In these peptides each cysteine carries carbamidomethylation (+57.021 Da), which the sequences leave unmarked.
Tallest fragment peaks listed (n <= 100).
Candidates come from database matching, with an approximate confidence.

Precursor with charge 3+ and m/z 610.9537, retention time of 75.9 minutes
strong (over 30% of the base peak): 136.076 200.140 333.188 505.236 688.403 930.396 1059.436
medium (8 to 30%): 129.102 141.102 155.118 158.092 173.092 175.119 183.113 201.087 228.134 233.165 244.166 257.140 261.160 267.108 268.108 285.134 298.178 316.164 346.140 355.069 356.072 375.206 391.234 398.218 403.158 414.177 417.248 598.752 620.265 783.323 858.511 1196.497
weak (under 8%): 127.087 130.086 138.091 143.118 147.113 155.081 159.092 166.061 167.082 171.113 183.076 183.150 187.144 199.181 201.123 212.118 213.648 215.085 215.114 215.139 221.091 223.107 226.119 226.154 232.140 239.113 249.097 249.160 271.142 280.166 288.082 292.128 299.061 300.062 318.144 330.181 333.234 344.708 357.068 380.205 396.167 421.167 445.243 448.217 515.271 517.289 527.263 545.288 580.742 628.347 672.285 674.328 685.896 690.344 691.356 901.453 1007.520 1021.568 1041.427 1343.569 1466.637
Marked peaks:
- y(1) +R, 175.119
- y(2) +G, 232.140
- y(3) +T, 333.188
- y(4) +D, 448.217
- y(5) +G, 505.236
- y(6) +D, 620.265
- y(7) +Y, 783.323
- y(8) +F, 930.396
- y(9) +E, 1059.436
- y(10) +H, 1196.497
- y(10)++, 598.752
- y(11) +F, 1343.569
- y(11)++, 672.285
- b(2) +NL, 228.134
- b(3) +F, 375.206
- b(7), 901.453
- y(1)-NH3, 158.092
- y(2)-NH3, 215.114
- y(3)-NH3, 316.164
- y(9)-H2O, 1041.427
- a(2), 200.140
- internal LF-CO, 233.165
- internal HE-CO, 239.113
- internal HE-H2O, 249.097
- internal FH-CO, 257.140
- internal LF, 261.160
- internal HE, 267.108
- internal FH, 285.134
- internal DGD, 288.082
- internal FHE-H2O, 396.167
- internal LFH, 398.218
- internal FHE, 414.177
- internal LFHE, 527.263
- internal FLFH, 545.288
- immonium Y, 136.076
Hits:
1) NLFLFHEFYDGDTGR	0.99
Modified residues: none | Chemical formula: C85H115N21O25 | Calculated monoisotopic mass: 1829.8373 Da | Explained intensity: 62% | From protein: Mannosylglycerate hydrolase MGH1-like glycoside hydrolase domain-containing protein (DPMN_008827, A0A9D4MVV2) | Protein positions: 890-904 | Taxon: Dreissena polymorpha | Measured neutral mass: 1829.839 Da

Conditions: Sample from Dreissena polymorpha. The proteins had been digested by trypsin. The instrument used was Q Exactive HF.